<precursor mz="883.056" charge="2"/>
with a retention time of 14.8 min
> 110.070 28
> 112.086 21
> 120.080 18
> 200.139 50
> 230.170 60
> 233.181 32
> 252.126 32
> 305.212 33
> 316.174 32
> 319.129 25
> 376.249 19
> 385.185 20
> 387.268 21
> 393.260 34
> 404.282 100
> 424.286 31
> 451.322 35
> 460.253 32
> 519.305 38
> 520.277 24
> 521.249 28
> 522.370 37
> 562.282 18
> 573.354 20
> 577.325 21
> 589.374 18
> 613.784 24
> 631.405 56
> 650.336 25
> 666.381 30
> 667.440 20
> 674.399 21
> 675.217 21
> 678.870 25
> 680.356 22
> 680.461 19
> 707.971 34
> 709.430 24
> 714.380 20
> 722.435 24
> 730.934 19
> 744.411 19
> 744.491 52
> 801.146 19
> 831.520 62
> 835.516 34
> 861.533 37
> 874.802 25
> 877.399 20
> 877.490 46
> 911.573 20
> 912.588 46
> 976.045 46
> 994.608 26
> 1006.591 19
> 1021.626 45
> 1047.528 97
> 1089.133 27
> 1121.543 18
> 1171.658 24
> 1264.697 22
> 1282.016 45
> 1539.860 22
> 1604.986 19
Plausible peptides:
1. [TMTpro]-VNLLSVLEAAK[TMTpro] (almost certain, 99%)
Molecular formula: C68[13C]14H143N15[15N]4O22 | Monoisotopic mass: 1764.1006 Da | Matched intensity: 24% | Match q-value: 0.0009 | Species: Homo sapiens | Stretches of unproven order: N2-L3, E8-A10
Ions assigned:
> 110.070 28 (none)
> 112.086 21 (none)
> 120.080 18 (none)
> 200.139 50 (none)
> 230.170 60 (none)
> 233.181 32 (none)
> 252.126 32 (none)
> 305.212 33 (tag ion)
> 316.174 32 (none)
> 319.129 25 (none)
> 376.249 19 (none)
> 385.185 20 (none)
> 387.268 21 (none)
> 393.260 34 (none)
> 404.282 100 (b(1))
> 424.286 31 (none)
> 451.322 35 (y(1))
> 460.253 32 (none)
> 519.305 38 (none)
> 520.277 24 (none)
> 521.249 28 (none)
> 522.370 37 (none)
> 562.282 18 (none)
> 573.354 20 (none)
> 577.325 21 (none)
> 589.374 18 (none)
> 613.784 24 (none)
> 631.405 56 (b(3))
> 650.336 25 (none)
> 666.381 30 (none)
> 667.440 20 (none)
> 674.399 21 (none)
> 675.217 21 (none)
> 678.870 25 (none)
> 680.356 22 (none)
> 680.461 19 (none)
> 707.971 34 (none)
> 709.430 24 (none)
> 714.380 20 (none)
> 722.435 24 (y(4))
> 730.934 19 (none)
> 744.411 19 (none)
> 744.491 52 (b(4))
> 801.146 19 (none)
> 831.520 62 (b(5))
> 835.516 34 (y(5))
> 861.533 37 (none)
> 874.802 25 (none)
> 877.399 20 (none)
> 877.490 46 (none)
> 911.573 20 (none)
> 912.588 46 (b(6)-H2O)
> 976.045 46 (none)
> 994.608 26 (none)
> 1006.591 19 (none)
> 1021.626 45 (y(7))
> 1047.528 97 (none)
> 1089.133 27 (none)
> 1121.543 18 (none)
> 1171.658 24 (none)
> 1264.697 22 (none)
> 1282.016 45 (none)
> 1539.860 22 (none)
> 1604.986 19 (none)

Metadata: The sample was sourced from Homo sapiens. Recorded for this sample: run type: fraction series; material: spinal cord tissue; extract: high-pH reversed-phase peptide fraction; fraction: 43. Enzyme: trypsin. Acquisition details: instrument Orbitrap Astral, fragmentation HCD.